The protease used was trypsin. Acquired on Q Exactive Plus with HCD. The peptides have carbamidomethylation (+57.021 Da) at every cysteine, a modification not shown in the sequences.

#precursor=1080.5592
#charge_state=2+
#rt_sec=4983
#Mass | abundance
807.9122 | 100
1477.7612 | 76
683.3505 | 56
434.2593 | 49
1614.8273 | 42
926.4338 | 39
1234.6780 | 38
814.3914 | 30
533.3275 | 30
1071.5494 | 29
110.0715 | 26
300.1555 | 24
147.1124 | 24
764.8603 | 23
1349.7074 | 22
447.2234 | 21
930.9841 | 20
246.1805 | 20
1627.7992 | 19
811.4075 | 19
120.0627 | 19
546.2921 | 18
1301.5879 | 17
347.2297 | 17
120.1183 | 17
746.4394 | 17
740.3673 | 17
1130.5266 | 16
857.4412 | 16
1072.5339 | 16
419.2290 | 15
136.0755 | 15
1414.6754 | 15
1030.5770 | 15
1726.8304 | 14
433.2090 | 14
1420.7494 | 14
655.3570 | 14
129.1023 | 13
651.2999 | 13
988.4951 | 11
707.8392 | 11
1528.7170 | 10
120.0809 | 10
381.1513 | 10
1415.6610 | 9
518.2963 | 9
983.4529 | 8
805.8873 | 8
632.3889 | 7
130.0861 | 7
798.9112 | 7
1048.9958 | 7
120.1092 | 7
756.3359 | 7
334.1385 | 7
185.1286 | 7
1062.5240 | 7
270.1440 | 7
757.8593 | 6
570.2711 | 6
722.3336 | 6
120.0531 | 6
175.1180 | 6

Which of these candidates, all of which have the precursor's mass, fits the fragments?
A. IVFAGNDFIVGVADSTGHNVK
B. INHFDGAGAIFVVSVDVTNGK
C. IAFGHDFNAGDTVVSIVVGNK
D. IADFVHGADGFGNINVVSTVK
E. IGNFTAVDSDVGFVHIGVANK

Answer: D

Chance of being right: 0.99
Peak annotations: y1 147.1124 | y2 246.1805 | y3 347.2297 | y4 434.2593 | y5 533.3275 | y6 632.3889 | y7 746.4394 | y10 1030.5770 | y12 1234.6780 | y13 1349.7074 | y14 1420.7494 | y15 1477.7612 | y16 1614.8273 | y16^2 807.9122 | y17^2 857.4412 | y18^2 930.9841 | y19^2 988.4951 | b2 185.1286 | b3 300.1555 | b4 447.2234 | b5 546.2921 | b6 683.3505 | b7 740.3673 | b8 811.4075 | b9 926.4338 | b10 983.4529 | b11 1130.5266 | b13 1301.5879 | b13^2 651.2999 | b14 1414.6754 | b14^2 707.8392 | b15 1528.7170 | b15^2 764.8603 | b16 1627.7992 | b16^2 814.3914 | b17 1726.8304 | y1-H2O 129.1023 | y1-NH3 130.0861 | y16-H2O^2 798.9112 | b16-NH3^2 805.8873 | a4 419.2290 | a5 518.2963 | a6 655.3570 | precursor-H2O^2 1071.5494 | int. ADF 334.1385 | int. HGAD 381.1513 | int. ADFV 433.2090 | Imm-H 110.0715 | Imm-F 120.0809